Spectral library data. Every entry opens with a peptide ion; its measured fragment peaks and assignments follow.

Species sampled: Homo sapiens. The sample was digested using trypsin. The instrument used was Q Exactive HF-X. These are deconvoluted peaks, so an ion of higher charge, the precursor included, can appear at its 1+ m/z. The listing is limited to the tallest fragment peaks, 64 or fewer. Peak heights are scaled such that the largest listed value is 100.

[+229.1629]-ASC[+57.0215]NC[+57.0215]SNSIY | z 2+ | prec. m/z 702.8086
110.071 = 24
116.017 = 5
133.043 = 26 <imm. C(cam)>
136.076 = 29 <imm. Y>
155.118 = 7
157.061 = 6
173.129 = 14
175.119 = 14
182.082 = 7 <y(1)>
184.072 = 15
201.124 = 5
202.083 = 16
213.317 = 18
230.170 = 48 <intact tag>
254.078 = 8
271.104 = 11 <int SNS-H2O>
286.156 = 12
289.115 = 4 <int SNS>
295.165 = 5 <y(2)>
301.207 = 10 <b(1)>
346.176 = 10
376.276 = 23
378.171 = 4
388.240 = 16 <b(2)>
392.169 = 6
409.688 = 5
449.192 = 6
492.707 = 5
520.276 = 6 <a(3)>
530.281 = 6
538.213 = 6
539.340 = 33
546.724 = 6
548.270 = 28 <b(3)>
555.730 = 8
624.362 = 8
634.322 = 5 <a(4)>
645.366 = 7
660.352 = 5
662.314 = 81 <b(4)>
670.337 = 5
676.399 = 8
679.340 = 18
688.348 = 22
731.336 = 38
733.453 = 8
794.350 = 18 <a(5)>
802.436 = 6
822.345 = 47 <b(5)>
881.381 = 9 <a(6)>
891.365 = 4 <b(6)-H2O>
909.377 = 21 <b(6)>
1023.420 = 17 <b(7)>
1082.458 = 6 <a(8)>
1092.442 = 30 <b(8)-H2O>
1110.455 = 8 <b(8)>
1123.642 = 11
1148.622 = 12
1151.628 = 9
1223.663 = 37
1236.729 = 21
1306.752 = 100
1324.762 = 23
1586.885 = 11
Est. probability: 99%

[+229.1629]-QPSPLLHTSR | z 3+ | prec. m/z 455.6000
102.055 = 4
110.071 = 77 <imm. H>
112.087 = 7 <imm. R-NH3>
115.087 = 5
116.070 = 5
120.081 = 4
136.076 = 9
157.097 = 6
158.092 = 10 <y(1)-NH3>
166.061 = 5
167.081 = 5
173.150 = 5
175.119 = 46 <y(1)>
183.149 = 10 <int PL-CO>
205.633 = 10
211.144 = 7 <int PL>
213.947 = 8
223.155 = 4 <int LH-CO>
230.170 = 45 <intact tag>
239.114 = 14 <int HT>
240.144 = 15
241.627 = 14 <y(4)-H2O++>
247.197 = 3
248.181 = 4
248.658 = 14
249.149 = 6
251.150 = 18 <int LH>
262.151 = 11 <y(2)>
308.730 = 3
319.172 = 4
330.233 = 17 <a(1)>
345.188 = 4 <y(3)-H2O>
352.197 = 4 <int LHT>
358.228 = 100 <b(1)>
363.198 = 41 <y(3)>
376.276 = 8
386.259 = 4
416.262 = 12
443.273 = 3
465.220 = 4
475.773 = 4
482.247 = 7 <y(4)-H2O>
483.230 = 8 <y(4)-NH3>
494.274 = 8
495.302 = 4
500.258 = 90 <y(4)>
514.319 = 35 <a(3)>
524.304 = 75 <b(3)-H2O>
533.380 = 9
542.314 = 93 <b(3)>
595.332 = 5 <y(5)-H2O>
613.342 = 49 <y(5)>
639.367 = 3 <b(4)>
724.456 = 21 <a(5)>
726.426 = 17 <y(6)>
752.450 = 29 <b(5)>
802.519 = 11
823.478 = 23 <y(7)>
865.535 = 5 <b(6)>
886.540 = 26
910.571 = 19
1145.670 = 47
1301.795 = 74
1364.789 = 7 <precursor>
Est. probability: 99%

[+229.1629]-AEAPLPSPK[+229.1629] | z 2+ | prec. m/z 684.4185
101.071 = 6
102.055 = 8 <imm. E>
110.071 = 15
112.050 = 3
117.102 = 3
120.081 = 6
133.043 = 3
136.076 = 7
173.150 = 8
175.119 = 12
176.159 = 5
183.149 = 4 <int PL-CO>
185.092 = 3 <int PS>
186.153 = 4
188.160 = 4
211.144 = 3 <int PL>
226.119 = 5
226.663 = 3
228.134 = 4
229.167 = 3
230.170 = 100 <intact tag>
248.180 = 17
262.151 = 17
273.213 = 10 <a(1)>
301.207 = 15 <b(1)>
305.182 = 7
314.692 = 4
315.259 = 6
317.201 = 4
343.254 = 9
376.275 = 22 <y(1)>
377.177 = 3
386.260 = 5
389.242 = 3
402.255 = 12 <a(2)>
430.250 = 48 <b(2)>
463.308 = 5
473.292 = 11 <a(3)>
473.329 = 62 <y(2)>
477.323 = 3
480.313 = 5
501.287 = 39 <b(3)>
515.855 = 4
560.360 = 6 <y(3)>
571.342 = 4
598.339 = 11 <b(4)>
603.402 = 4
609.355 = 5
657.414 = 61 <y(4)>
666.230 = 3
673.444 = 6
675.872 = 4
711.424 = 32 <b(5)>
738.400 = 9
775.451 = 7
867.552 = 20 <y(6)>
895.507 = 9 <b(7)>
938.589 = 6 <y(7)>
948.495 = 3
1209.699 = 12
1212.715 = 15
1303.705 = 11
1324.759 = 8
1367.827 = 97 <precursor>
Est. probability: 99%